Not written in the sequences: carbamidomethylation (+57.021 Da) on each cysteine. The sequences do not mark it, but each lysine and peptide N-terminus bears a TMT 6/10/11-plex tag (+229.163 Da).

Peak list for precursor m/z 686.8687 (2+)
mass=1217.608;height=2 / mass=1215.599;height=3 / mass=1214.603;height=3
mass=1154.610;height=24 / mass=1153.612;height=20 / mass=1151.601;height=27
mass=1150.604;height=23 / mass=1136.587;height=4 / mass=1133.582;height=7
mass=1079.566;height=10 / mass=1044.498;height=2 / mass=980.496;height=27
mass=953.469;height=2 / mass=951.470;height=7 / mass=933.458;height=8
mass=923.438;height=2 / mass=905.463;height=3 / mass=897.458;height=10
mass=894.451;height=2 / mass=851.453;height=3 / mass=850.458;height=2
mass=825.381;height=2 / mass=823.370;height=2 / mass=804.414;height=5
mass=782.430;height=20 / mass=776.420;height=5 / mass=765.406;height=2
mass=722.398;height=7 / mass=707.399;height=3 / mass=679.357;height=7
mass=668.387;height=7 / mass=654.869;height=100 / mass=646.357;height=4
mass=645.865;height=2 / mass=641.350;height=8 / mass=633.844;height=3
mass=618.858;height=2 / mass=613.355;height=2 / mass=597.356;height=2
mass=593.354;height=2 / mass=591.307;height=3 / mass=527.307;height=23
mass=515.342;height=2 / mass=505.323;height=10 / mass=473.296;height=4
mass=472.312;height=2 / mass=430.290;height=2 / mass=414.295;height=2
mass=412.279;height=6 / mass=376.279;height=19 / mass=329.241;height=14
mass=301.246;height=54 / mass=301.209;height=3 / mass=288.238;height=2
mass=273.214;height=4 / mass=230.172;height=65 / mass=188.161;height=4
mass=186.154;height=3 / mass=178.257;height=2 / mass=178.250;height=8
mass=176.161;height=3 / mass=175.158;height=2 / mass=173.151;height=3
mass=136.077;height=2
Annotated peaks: 136.077 = immonium Y | 230.172 = intact tag | 301.246 = a1 | 329.241 = b1 | 376.279 = y1 | 412.279 = b2-CH4SO | 505.323 = y2 | 527.307 = b3-CH4SO | 591.307 = b3 | 641.350 = b4-CH4SO | 654.869 = parent-CH4SO^2+ | 668.387 = y3 | 765.406 = y4-NH3 | 782.430 = y4 | 804.414 = b5-CH4SO | 897.458 = y5 | 933.458 = b6-CH4SO | 980.496 = y6-CH4SO | 1044.498 = y6
First choice: VM[Oxidation]DNYEK (99%)
Modifications: oxidation on M2; Formula: C54[13C]8H99N11[15N]2O19S; Calculated monoisotopic mass: 1371.7110 Da; Mass error: +8.6 ppm; Share of listed intensity explained: 63%; Backbone bonds with an ion: 6 of 6; Protein match: Lytic transglycosylase catalytic (Dhaf_2473, B8FU87); Protein positions: 181-187; Species: Desulfitobacterium hafniense; Neutral mass: 1371.723 Da

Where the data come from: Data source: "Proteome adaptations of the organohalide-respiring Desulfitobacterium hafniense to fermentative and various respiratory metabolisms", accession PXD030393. The analysed material came from Desulfitobacterium hafniense DCB-2. Conditions of this sample: strain: DCB-2; material: cells; extract: OFF-Gel peptide fraction; fraction: 02. Digestion: trypsin. Acquired on Orbitrap Fusion Lumos with HCD.